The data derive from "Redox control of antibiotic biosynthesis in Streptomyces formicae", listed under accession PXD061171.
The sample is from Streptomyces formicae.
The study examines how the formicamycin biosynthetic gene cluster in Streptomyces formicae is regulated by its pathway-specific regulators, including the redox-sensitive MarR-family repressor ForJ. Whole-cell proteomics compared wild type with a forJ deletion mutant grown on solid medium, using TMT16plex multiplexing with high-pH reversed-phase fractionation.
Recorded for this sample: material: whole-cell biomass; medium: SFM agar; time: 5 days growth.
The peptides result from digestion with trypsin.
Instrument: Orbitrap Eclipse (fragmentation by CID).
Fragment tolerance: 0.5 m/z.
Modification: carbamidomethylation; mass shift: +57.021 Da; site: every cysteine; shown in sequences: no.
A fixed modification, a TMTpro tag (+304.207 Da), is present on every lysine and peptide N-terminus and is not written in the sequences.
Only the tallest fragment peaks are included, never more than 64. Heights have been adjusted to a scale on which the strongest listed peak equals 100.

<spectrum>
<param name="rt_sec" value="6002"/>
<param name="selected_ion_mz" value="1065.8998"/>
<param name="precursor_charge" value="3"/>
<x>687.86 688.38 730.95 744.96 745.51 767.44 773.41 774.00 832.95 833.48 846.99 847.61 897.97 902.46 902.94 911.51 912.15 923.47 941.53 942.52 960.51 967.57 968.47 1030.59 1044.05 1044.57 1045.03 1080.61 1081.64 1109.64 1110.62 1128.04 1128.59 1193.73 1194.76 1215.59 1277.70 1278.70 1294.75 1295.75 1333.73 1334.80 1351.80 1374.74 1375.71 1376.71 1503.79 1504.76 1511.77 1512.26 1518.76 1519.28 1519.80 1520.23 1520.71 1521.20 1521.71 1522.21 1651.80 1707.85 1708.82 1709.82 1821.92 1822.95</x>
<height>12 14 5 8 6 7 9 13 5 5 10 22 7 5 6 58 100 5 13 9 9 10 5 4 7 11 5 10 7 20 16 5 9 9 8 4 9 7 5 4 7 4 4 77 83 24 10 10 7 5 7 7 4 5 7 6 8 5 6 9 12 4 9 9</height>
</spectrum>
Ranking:
1. FLSDTVLLTGHGFEPPAPAPSWGPLER 99%
PTMs: only the fixed ones | Elemental formula: C143[13C]7H224N34[15N]2O41 | Calculated monoisotopic mass: 3194.6725 Da | Error: +1.6 ppm | Share of listed intensity explained: 59% | Bonds covered: 13 of 26 | Source protein: CobN component of cobalt chelatase involved in B12 biosynthesis (KY5_6081c, A0A291QHA5) | Residues: 182-208 | Measured neutral mass: 3194.678 Da | Order not fixed by the main ion series: F1-D4, T5-V6, P16-A17, P18-A19, P20-R27
Annotated peaks: 687.86 (y13++) | 744.96 (b11++) | 767.44 (b4) | 773.41 (b12++) | 846.99 (b13++) | 902.46 (b14-H2O++) | 911.51 (b14++) | 941.53 (y8) | 942.52 (y8 isotope) | 960.51 (b15++) | 967.57 (b6) | 968.47 (b6 isotope) | 1044.05 (b17++) | 1080.61 (b7) | 1081.64 (b7 isotope) | 1109.64 (y10) | 1110.62 (y10 isotope) | 1128.59 (b19++) | 1193.73 (b8) | 1194.76 (b8 isotope) | 1277.70 (y12) | 1278.70 (y12 isotope) | 1294.75 (b9) | 1295.75 (b9 isotope) | 1351.80 (b10) | 1374.74 (y13) | 1375.71 (y13 isotope) | 1503.79 (y14) | 1504.76 (y14 isotope) | 1707.85 (y16) | 1821.92 (b14) | 1822.95 (b14 isotope)